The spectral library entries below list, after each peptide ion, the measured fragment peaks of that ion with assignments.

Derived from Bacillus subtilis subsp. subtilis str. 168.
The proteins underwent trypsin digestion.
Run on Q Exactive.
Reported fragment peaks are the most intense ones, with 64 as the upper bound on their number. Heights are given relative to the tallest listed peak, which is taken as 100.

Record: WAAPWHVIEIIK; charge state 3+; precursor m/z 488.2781
<pre>
102.055	3 = immonium E
103.751	3
110.072	20 = immonium H
115.086	3
120.081	9
125.071	6
129.103	23 = y1-H2O+
130.065	18
130.086	26 = y1-NH3+
132.081	37
136.077	3
142.884	3
147.113	35 = y1+
158.097	14
159.092	83 = immonium W
160.076	3
170.045	3
170.060	100
192.070	3
210.555	33
213.102	7
230.129	12 = a2+
241.097	11
256.144	16 = internal PW-CO
258.124	8 = b2+
260.196	13 = y2+
284.139	22 = internal PW
300.751	3
304.850	12
342.202	7 = internal VIE
352.668	4
373.281	3 = y3+
396.825	3
426.274	6 = y7++
518.869	3
599.912	5
615.409	10 = y5+
714.473	10 = y6+
851.544	19 = y7+
1134.669	21 = y9+
</pre>
Conf.: confident, 99%